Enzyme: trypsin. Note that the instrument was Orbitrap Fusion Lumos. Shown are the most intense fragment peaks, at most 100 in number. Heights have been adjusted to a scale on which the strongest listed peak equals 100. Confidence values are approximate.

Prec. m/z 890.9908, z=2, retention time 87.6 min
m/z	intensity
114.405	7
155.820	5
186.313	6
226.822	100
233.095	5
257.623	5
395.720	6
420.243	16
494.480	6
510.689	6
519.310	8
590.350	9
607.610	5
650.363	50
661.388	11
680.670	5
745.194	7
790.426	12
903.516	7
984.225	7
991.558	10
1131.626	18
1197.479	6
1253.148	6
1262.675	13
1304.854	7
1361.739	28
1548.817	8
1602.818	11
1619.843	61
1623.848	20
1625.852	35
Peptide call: [TMTpro]-DVAAELLDIYAQR, probability 99%
Modifications: a TMTpro tag on the N-terminus
Chemical formula: C73[13C]7H130N18[15N]2O25
Theoretical neutral mass: 1779.9692 Da
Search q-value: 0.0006
Neutral mass: 1779.967 Da
Order not fixed by the main ion series: L7-D8, I9-R13
Peaks accounted for:
ion	m/z
b1+	420.243
b2+	519.310
b3+	590.350
y5+	650.363
b4+	661.388
b5+	790.426
b6+	903.516
y8+	991.558
b8+	1131.626
y11+	1262.675
y12+	1361.739